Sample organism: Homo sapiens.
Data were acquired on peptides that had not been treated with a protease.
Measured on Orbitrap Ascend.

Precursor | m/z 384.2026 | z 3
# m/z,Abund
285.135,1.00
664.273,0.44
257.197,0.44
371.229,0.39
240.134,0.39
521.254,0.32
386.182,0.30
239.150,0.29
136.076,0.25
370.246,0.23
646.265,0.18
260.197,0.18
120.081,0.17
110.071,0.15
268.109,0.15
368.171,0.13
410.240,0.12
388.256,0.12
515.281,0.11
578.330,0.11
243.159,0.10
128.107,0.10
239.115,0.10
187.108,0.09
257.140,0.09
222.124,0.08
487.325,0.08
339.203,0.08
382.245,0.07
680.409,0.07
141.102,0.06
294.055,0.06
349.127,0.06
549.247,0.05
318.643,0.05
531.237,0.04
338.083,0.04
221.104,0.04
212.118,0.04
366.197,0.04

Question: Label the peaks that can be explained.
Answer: 260.197 y(2) +KL | 388.256 y(3) +Q | 487.325 y(4) +V | 285.135 b(2) +FH | 386.182 b(3) +T | 549.247 b(4) +Y | 664.273 b(5) +D | 370.246 y(3)-H2O | 371.229 y(3)-NH3 | 368.171 b(3)-H2O | 531.237 b(4)-H2O | 646.265 b(5)-H2O | 257.140 a(2) | 521.254 a(4) | 221.104 internal HT-H2O | 239.115 internal HT | 110.071 H immonium | 120.081 F immonium | 136.076 Y immonium

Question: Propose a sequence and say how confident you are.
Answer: {"FHTYDVQKL": "99%"}

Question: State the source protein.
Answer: WD repeat-containing protein 36 (WDR36, Q8NI36), residues 50 to 58.

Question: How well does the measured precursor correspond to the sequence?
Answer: Since the calculated m/z is 384.2012, the error works out to +3.6 ppm.

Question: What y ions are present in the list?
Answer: y2, y3 and y4.

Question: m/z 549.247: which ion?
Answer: mz=549.247; ion=b(4); description=the first 4 residues (FHTY), charge 1+